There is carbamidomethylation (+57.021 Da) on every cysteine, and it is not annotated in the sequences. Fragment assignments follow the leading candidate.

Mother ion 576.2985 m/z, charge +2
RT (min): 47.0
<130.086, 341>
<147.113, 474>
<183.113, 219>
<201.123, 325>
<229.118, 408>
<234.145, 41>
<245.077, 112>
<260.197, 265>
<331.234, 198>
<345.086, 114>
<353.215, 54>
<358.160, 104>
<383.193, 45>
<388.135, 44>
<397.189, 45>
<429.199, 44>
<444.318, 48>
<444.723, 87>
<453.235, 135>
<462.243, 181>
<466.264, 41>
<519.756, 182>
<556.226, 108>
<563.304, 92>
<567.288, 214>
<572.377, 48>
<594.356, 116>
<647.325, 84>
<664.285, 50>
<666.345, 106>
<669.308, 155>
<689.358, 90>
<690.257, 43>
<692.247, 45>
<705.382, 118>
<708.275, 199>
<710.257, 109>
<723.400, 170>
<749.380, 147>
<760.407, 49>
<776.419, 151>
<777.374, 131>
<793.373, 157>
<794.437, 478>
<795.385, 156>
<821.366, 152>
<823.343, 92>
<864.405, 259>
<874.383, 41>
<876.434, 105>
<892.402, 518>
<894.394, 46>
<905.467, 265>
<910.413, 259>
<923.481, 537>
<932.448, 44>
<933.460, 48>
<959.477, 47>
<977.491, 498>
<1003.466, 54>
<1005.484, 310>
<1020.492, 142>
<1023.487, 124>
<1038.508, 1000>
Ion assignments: 130.086 (y1-NH3), 147.113 (y1), 201.123 (a2), 229.118 (b2), 245.077 (int DE), 260.197 (y2), 331.234 (y3), 358.160 (b3), 429.199 (b4), 444.318 (y4), 453.235 (y8-H2O++), 462.243 (y8++), 519.756 (y9++), 567.288 (precursor-H2O++), 572.377 (y5), 708.275 (b6), 723.400 (y6), 793.373 (a7), 794.437 (y7), 821.366 (b7), 864.405 (a8), 892.402 (b8), 905.467 (y8-H2O), 923.481 (y8), 977.491 (a9), 1005.484 (b9), 1020.492 (y9-H2O), 1038.508 (y9)
Top candidate: LDEAEQLALK and a sodium ion in place of a proton (+21.982 Da), position not fixed by the fragments, probability 0.45; or LDEAEQIALK + a sodium ion in place of a proton (+21.982 Da) (site open), probability 0.45
These differ only by I and L, which have the same mass.
Neutral mass: 1150.582 Da

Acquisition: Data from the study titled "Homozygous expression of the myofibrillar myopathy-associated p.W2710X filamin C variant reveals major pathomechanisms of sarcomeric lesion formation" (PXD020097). Organism(s): Mus musculus. Sample details: material: soleus muscle fiber sarcoplasm, laser-microdissected; extract: tryptic digest. Peptides were generated by digestion with trypsin. MS/MS acquired on Q Exactive.